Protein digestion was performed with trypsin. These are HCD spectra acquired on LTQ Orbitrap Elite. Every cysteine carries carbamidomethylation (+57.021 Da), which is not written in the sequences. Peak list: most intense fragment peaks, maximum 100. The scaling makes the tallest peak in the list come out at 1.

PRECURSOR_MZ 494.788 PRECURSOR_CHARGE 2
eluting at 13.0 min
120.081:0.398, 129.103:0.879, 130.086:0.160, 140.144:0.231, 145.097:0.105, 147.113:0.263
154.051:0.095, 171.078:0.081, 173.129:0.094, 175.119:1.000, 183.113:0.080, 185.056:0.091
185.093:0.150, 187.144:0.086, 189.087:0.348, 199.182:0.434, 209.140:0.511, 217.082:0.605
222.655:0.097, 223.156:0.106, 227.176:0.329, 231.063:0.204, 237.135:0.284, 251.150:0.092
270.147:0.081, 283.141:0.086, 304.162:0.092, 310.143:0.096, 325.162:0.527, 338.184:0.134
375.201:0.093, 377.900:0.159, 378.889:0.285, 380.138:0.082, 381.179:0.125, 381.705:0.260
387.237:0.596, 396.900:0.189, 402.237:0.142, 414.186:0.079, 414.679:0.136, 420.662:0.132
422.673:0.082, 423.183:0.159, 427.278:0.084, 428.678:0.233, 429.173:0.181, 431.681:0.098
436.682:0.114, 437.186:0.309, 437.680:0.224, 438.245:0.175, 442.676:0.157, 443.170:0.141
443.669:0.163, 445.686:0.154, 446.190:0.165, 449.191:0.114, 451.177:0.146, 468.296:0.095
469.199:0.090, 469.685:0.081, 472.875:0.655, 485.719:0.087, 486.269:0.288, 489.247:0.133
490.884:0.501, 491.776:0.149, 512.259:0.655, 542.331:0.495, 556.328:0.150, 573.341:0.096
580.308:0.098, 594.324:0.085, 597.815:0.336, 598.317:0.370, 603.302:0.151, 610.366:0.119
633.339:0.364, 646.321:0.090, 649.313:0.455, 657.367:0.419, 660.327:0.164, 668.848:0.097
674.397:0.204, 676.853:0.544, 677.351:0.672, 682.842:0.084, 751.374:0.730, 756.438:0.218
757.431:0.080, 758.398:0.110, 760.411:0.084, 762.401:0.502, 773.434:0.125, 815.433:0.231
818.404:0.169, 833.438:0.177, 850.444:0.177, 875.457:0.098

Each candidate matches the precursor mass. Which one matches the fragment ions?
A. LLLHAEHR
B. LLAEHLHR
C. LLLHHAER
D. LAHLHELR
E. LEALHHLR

LLLHHAER, option C.

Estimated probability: 0.99
Annotation:
175.119 y_1
304.162 y_2
375.201 y_3
512.259 y_4
649.313 y_5
325.162 y_5++
762.401 y_6
381.705 y_6++
438.245 y_7++
227.176 b_2
199.182 a_2